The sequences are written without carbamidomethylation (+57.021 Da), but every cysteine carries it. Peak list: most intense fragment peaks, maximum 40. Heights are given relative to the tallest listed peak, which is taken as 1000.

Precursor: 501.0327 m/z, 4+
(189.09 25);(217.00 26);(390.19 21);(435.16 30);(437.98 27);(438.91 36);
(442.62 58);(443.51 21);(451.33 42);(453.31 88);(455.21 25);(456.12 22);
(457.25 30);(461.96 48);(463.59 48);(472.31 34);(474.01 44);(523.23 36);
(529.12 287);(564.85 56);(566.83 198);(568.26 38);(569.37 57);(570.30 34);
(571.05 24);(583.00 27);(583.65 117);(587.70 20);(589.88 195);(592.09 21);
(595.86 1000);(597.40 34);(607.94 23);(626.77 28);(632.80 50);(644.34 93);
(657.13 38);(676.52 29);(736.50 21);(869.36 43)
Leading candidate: DTSLLGTGKIDRAAIVSRAG (0.90)
PTMs: none | Theoretical neutral mass: 2000.1015 Da | Precursor mass error: +0.1 ppm | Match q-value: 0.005 | Organism: Schizosaccharomyces pombe | Measured neutral mass: 2000.102 Da | Order not fixed by the main ion series: D1-T2, G6-K9, I10-V16, S17-G20
Explained peaks: y_18+++ (595.86) | y_16+++ (529.12) | y_17+++ (566.83) | y_18-H2O+++ (589.88) | b_6-H2O (569.37) | y_11++ (564.85) | b_2 (217.00) | a_2 (189.09) | y_15++ (736.50) | y_4 (390.19)

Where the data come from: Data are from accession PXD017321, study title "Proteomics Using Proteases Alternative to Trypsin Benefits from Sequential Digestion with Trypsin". The sample is from Schizosaccharomyces pombe OY26. Sample conditions: strain: oy26; material: whole cell lysate; extract: in-gel digest with AspN. Digestion of the proteins employed Asp-N. How were the spectra acquired? On LTQ Orbitrap Elite, using CID. Low-resolution MS/MS; allow 0.5 m/z on fragment masses.